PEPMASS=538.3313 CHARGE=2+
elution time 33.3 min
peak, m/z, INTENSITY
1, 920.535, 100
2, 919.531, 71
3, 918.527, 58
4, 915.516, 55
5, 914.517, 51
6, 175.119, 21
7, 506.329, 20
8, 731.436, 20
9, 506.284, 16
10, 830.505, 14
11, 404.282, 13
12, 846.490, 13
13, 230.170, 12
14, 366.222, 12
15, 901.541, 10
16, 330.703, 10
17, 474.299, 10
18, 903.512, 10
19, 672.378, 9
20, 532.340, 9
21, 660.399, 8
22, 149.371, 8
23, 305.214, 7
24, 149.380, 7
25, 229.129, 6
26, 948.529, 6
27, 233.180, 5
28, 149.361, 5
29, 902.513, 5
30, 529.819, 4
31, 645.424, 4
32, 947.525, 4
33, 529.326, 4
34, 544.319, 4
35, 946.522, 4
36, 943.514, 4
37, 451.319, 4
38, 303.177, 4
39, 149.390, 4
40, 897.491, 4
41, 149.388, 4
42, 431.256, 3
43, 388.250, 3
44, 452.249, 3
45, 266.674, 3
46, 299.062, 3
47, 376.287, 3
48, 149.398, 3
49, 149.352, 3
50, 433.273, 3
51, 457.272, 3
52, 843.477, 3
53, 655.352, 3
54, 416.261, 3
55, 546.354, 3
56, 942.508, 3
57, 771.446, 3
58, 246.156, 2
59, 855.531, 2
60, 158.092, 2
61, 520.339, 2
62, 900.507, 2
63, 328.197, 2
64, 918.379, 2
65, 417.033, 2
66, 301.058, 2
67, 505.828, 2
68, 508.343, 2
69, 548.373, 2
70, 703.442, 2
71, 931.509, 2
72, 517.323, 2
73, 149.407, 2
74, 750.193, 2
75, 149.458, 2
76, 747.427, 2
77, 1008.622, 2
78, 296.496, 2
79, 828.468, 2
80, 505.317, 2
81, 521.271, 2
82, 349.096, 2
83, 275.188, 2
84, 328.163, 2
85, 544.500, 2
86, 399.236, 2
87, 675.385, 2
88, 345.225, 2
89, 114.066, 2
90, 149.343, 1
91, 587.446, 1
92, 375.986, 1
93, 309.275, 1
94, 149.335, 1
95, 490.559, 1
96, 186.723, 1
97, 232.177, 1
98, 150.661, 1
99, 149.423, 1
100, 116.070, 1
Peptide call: [TMTpro]-VQQAVAR
Probability correct: 99%
Calculated monoisotopic mass: 1074.6470 Da
Precursor error: +0.9 ppm
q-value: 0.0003
Protein's organism: Homo sapiens
Observed mass: 1074.648 Da
Order taken from the database: none
Ion assignments: y1 (175.119), b4 (731.436), b5 (830.505), b1 (404.282), b6 (901.541), y6 (672.378), b2 (532.340), b3 (660.399), tag ion (305.214), y2-NH3 (229.129), precursor-NH3^2+ (529.819), precursor-H2O^2+ (529.326), y5 (544.319), a1 (376.287), y6-NH3 (655.352), y4 (416.261), y2 (246.156), y1-NH3 (158.092), y3-NH3 (328.197), a4 (703.442), y4-NH3 (399.236), y3 (345.225)

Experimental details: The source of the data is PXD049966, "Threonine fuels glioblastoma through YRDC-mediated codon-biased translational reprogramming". Sample from Homo sapiens. Cell pellets lysed in NP-40 buffer with protease and phosphatase inhibitors; 50 µg protein trypsin-digested, TMTpro labelled, fractionated, and analysed on an Orbitrap Fusion Lumos with MS2 acquisition. Recorded for this sample: strain: GSC456; material: glioblastoma stem cells; health: glioblastoma; fraction: 04. Cleavage enzyme: trypsin. Instrument: Orbitrap Fusion Lumos (fragmentation by HCD).